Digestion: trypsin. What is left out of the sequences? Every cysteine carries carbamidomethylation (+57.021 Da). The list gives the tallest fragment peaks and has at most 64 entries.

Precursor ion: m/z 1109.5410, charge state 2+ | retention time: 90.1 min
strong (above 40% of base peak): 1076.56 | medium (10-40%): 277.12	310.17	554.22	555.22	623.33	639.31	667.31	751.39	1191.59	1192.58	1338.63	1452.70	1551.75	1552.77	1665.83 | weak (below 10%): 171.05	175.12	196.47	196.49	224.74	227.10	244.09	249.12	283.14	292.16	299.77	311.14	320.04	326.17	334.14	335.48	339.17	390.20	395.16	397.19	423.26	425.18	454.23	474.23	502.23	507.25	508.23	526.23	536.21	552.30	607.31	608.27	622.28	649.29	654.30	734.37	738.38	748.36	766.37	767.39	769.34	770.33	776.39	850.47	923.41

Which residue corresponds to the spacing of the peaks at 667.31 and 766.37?
A gap of 99.06 fits valine (V), residue mass 99.07.

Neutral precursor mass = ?
2217.067 Da, i.e. (m/z − 1.00728) × 2.

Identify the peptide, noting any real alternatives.
GGYFELVNFDPEVQAEIYK, 0.99

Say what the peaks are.
internal PE: 227.10
internal FE-CO: 249.12
internal FE: 277.12
internal YF-CO: 283.14
y2: 310.17
internal YF: 311.14
internal PEV: 326.17
internal FEL: 390.20
a4: 397.19
y3: 423.26
b4: 425.18
internal PEVQ: 454.23
a5: 526.23
b5-H2O: 536.21
y4: 552.30
b5: 554.22
y5: 623.33
a6: 639.31
b6-H2O: 649.29
internal PEVQAE: 654.30
b6: 667.31
y6-NH3: 734.37
a7: 738.38
b7-H2O: 748.36
y6: 751.39
b7: 766.37
y13-H2O^2: 767.39
y13^2: 776.39
y7: 850.47
y9: 1076.56
y10: 1191.59
y11: 1338.63
y12: 1452.70
y13: 1551.75